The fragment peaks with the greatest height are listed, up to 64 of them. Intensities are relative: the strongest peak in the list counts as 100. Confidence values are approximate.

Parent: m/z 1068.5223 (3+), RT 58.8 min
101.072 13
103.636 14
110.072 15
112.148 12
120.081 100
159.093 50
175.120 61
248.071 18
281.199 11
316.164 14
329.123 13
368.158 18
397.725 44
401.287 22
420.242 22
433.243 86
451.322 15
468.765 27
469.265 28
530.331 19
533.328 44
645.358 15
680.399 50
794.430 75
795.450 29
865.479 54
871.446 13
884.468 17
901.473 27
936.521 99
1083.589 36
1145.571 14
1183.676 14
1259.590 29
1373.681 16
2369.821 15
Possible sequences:
- [TMTpro]-DLFNAAFVSC[Carbamidomethyl]WSELNEDQQDELIR 99%
Chemical formula: C134[13C]7H212N34[15N]2O47S
Monoisotopic mass: 3202.5202 Da
Precursor error: +7.8 ppm
Intensity explained: 64%
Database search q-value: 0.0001
Source protein: Serine/threonine-protein kinase mTOR (Mtor, Q9JLN9)
Protein's organism: Mus musculus
Neutral mass: 3202.545 Da
Order not fixed by the main ion series: V8-L14, N15-D17
Annotated peaks:
120.081: immonium F
936.521: b6
794.430: b4
175.120: y1
865.479: b5
159.093: immonium W
680.399: b3
533.328: b2
1083.589: b7
1259.590: y10
901.473: y7
420.242: b1
401.287: y3
530.331: y4
248.071: int SC[Carbamidomethyl]
645.358: y5
101.072: immonium Q

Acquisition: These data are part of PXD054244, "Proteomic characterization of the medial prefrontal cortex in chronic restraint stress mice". The analysed material came from Mus musculus. Conditions of this sample: material: medial prefrontal cortex. The enzyme used for digestion was trypsin. MS/MS acquired on Orbitrap Fusion Lumos.